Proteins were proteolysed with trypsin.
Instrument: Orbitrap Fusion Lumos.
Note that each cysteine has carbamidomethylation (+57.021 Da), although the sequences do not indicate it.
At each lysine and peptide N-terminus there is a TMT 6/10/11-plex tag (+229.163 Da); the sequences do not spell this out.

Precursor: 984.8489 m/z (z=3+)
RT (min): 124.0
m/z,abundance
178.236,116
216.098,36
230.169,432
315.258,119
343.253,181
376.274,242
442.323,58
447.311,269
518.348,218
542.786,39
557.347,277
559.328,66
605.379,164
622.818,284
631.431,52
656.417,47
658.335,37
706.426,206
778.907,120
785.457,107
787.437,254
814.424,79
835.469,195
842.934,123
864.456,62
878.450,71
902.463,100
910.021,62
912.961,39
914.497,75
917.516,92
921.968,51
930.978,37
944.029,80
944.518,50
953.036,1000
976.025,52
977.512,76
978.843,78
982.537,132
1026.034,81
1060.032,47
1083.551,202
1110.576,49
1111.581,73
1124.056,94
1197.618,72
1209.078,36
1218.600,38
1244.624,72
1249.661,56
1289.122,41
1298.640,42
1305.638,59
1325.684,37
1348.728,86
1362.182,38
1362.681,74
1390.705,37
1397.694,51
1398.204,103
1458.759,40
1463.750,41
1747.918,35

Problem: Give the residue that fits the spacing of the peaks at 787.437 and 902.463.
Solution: Taking the difference yields 115.026, in agreement with aspartate (D), residue mass 115.027.

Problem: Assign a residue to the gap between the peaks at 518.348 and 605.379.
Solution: Taking the difference yields 87.031, in agreement with serine (S), residue mass 87.032.

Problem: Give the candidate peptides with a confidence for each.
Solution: LSELDDRADALQAGASQFETSAAK, 0.99

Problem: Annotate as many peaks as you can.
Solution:
int(SQ)	216.098
intact tag	230.169
a1	315.258
b1	343.253
y1	376.274
y2	447.311
y3	518.348
b3	559.328
y4	605.379
b9^2+	622.818
b10^2+	658.335
y5	706.426
b12^2+	778.907
b5	787.437
b13^2+	814.424
y6	835.469
b14^2+	842.934
b15^2+	878.450
b6	902.463
b16-H2O^2+	912.961
b16^2+	921.968
parent-H2O^3+	978.843
y7	982.537
y18^2+	1026.034
y19^2+	1083.551
b8-H2O	1111.581
b19^2+	1124.056
y9	1197.618
b21-H2O^2+	1209.078
b9	1244.624
b23^2+	1289.122
b10-NH3	1298.640
y23^2+	1305.638
y11	1325.684

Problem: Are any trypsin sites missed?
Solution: Yes, 1: after R7.

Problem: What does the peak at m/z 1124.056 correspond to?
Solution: At m/z 1124.056 the ion is b19^2+, which denotes the first 19 residues (LSELDDRADALQAGASQFE), charge 2+.